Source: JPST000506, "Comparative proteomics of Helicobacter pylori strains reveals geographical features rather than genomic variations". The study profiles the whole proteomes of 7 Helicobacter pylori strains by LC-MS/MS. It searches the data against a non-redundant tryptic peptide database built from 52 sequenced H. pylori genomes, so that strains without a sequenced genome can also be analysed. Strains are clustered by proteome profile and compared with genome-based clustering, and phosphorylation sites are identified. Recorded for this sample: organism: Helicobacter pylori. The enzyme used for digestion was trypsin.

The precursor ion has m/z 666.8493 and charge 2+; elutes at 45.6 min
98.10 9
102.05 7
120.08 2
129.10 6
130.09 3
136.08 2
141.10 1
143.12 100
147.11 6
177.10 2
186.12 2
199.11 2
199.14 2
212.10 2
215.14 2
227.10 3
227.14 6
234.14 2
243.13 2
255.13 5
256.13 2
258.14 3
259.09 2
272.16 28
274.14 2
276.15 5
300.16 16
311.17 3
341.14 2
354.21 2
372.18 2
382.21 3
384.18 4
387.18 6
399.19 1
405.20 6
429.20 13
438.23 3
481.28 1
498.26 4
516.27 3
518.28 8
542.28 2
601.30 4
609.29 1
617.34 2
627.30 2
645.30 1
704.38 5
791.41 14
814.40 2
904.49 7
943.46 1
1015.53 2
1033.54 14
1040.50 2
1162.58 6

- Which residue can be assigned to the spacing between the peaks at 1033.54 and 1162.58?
  gap=129.04; residue=glutamate (E); residue mass=129.04

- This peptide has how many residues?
  The peptide has 11 residues.

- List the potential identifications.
  (+57.02)-LEEISSVIEEK (85%); else something else (15%)

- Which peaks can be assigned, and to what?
  E immonium = 102.05, y1-18 = 129.10, y1-17 = 130.09, a1 = 143.12, y1 = 147.11, internal-EI-28 = 215.14, internal-EI = 243.13, internal-SSV-18 = 256.13, y2-18 = 258.14, internal-EE = 259.09, a2 = 272.16, internal-SSV = 274.14, y2 = 276.15, b2 = 300.16, internal-EEI = 372.18, y3-18 = 387.18, y3 = 405.20, b3 = 429.20, y4 = 518.28, b4 = 542.28, y5 = 617.34, y6 = 704.38, y7 = 791.41, y8 = 904.49, y9-18 = 1015.53, y9 = 1033.54, y10 = 1162.58

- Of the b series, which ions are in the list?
  b2, b3 and b4.